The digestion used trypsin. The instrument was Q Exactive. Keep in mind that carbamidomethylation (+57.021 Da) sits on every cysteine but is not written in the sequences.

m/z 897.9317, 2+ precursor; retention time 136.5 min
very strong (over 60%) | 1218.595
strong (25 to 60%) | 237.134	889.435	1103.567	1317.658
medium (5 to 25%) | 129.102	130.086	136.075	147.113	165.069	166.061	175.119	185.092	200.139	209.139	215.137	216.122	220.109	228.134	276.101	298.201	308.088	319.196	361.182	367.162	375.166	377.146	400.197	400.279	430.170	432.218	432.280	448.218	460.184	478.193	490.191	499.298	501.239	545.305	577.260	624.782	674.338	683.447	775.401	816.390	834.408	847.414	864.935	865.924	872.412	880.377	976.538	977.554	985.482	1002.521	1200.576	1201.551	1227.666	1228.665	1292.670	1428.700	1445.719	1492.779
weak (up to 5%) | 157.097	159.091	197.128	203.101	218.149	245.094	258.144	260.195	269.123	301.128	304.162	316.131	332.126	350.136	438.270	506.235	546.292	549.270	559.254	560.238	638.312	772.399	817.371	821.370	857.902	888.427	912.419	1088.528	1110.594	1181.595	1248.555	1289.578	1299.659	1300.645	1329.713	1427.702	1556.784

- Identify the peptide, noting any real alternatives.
  1. TTM(+15.99)QVDTLNTELAGER	confident, 99%

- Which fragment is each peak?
  175.119 = y1, 304.162 = y2, 361.182 = y3, 432.218 = y4, 545.305 = y5, 674.338 = y6, 775.401 = y7, 889.435 = y8, 1002.521 = y9, 1103.567 = y10, 1218.595 = y11, 1317.658 = y12, 1445.719 = y13, 847.414 = y15^2, 203.101 = b2, 350.136 = b3, 478.193 = b4, 577.260 = b5, 872.412 = y8-NH3, 985.482 = y9-NH3, 1200.576 = y11-H2O, 1201.551 = y11-NH3, 1299.659 = y12-H2O, 1300.645 = y12-NH3, 1427.702 = y13-H2O, 1428.700 = y13-NH3, 185.092 = b2-H2O, 332.126 = b3-H2O, 460.184 = b4-H2O, 559.254 = b5-H2O, 560.238 = b5-NH3, 888.427 = b8-H2O, 549.270 = a5, 865.924 = precursor-CH4SO^2, 197.128 = internal TL-H2O, 200.139 = internal QV-CO, 215.137 = internal TL, 228.134 = internal QV, 276.101 = internal M(+15.99)Q, 375.166 = internal M(+15.99)QV, 377.146 = internal TM(+15.99)Q

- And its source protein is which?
  Myosin-10 isoform X1 (myh10, A0A8M3BA62), residues 1803 to 1818.

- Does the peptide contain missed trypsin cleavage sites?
  Count: 0.

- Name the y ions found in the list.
  y1, y2, y3, y4, y5, y6, y7, y8, y9, y10, y11, y12, y13 and y15.